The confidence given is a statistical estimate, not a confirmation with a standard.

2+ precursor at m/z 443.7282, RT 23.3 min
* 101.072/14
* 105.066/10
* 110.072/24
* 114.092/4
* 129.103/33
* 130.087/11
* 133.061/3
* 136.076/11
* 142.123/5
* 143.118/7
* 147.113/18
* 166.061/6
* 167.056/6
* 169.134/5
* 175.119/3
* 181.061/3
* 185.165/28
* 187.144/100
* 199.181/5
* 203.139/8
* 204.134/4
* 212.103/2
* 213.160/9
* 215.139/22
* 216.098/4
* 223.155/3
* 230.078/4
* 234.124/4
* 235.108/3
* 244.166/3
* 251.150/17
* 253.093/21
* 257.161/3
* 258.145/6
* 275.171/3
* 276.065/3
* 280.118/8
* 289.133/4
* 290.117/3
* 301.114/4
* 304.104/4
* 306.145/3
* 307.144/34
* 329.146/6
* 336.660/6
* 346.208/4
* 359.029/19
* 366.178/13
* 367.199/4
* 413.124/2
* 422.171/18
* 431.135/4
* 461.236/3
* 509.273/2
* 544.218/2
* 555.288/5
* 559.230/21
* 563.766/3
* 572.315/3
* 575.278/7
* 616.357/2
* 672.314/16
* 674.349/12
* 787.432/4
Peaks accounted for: 110.072 is immonium H | 129.103 is y1-H2O+ | 130.087 is y1-NH3+ | 147.113 is y1+ | 187.144 is a2+ | 215.139 is b2+ | 223.155 is int LH-CO | 251.150 is int LH | 253.093 is int HD | 276.065 is int DC(cam) | 280.118 is y4++ | 289.133 is y2-H2O+ | 290.117 is y2-NH3+ | 307.144 is y2+ | 336.660 is y5++ | 366.178 is int LHD | 413.124 is int HDC(cam) | 422.171 is y3+ | 559.230 is y4+ | 672.314 is y5+
Plausible peptides:
* TLLHDC(cam)K, 0.99
Formula: C37H63N11O12S | Theoretical neutral mass: 885.4378 Da | Share of listed intensity explained: 60% | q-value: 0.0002 | Residues whose order the peaks leave open: T1-L2

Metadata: Source species: Equus caballus. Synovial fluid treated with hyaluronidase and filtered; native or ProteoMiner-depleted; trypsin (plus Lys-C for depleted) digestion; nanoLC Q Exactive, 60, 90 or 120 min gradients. The sample: material: synovial fluid; extract: ProteoMiner depleted. Digested with trypsin. Data acquired on Q Exactive.